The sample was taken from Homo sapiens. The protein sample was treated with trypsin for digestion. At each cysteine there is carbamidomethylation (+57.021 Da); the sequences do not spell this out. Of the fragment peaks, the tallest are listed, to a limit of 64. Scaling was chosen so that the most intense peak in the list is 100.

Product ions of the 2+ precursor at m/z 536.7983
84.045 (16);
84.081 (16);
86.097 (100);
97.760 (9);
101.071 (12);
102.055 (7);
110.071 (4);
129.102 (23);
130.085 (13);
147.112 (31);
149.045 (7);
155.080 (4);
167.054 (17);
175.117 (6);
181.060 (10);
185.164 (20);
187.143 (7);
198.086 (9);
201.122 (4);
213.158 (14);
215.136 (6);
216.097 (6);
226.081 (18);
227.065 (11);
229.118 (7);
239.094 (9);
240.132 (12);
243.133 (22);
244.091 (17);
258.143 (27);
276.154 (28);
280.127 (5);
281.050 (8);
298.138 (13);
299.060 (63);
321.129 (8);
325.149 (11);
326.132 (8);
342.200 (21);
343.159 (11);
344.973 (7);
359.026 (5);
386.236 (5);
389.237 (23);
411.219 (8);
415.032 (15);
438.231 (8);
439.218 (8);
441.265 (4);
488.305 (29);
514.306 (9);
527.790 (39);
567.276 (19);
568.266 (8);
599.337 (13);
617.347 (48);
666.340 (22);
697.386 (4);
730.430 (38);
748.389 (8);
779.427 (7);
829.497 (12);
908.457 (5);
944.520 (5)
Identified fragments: 86.097 [Imm-L/I], 617.347 [y5], 527.790 [p-H2O²⁺], 730.430 [y6], 147.112 [y1], 488.305 [y4], 276.154 [y2], 258.143 [y2-H2O], 389.237 [y3], 129.102 [y1-H2O], 666.340 [b6-H2O], 243.133 [internal IE], 342.200 [internal VIE], 185.164 [internal VI-CO], 567.276 [b5-H2O], 226.081 [b2-H2O], 244.091 [b2], 84.045 [Imm-E-H2O], 84.081 [Imm-K-NH3], 213.158 [internal VI], 130.085 [y1-NH3], 599.337 [y5-H2O], 829.497 [y7], 101.071 [a1], 343.159 [b3], 325.149 [b3-H2O], 227.065 [b2-NH3], 438.231 [b4-H2O], 439.218 [b4-NH3], 326.132 [b3-NH3], 779.427 [b7-H2O], 229.118 [internal EV], 102.055 [Imm-E], 216.097 [a2], 215.136 [internal IE-CO], 944.520 [y8], 201.122 [internal EV-CO], 441.265 [internal VIEV]
Putative peptide: QDVIEVIEK
Confidence in the match: 0.99
PTMs: none
Molecular formula: C47H81N11O17
Calculated monoisotopic mass: 1071.5812 Da
Explained intensity: 73%
Bonds covered: 8 of 8
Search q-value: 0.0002
Protein: DNA-directed RNA polymerase II subunit RPB1 (POLR2A, P24928)
Protein positions: 711-719
Neutral mass: 1071.582 Da
Order not fixed by the main ion series: none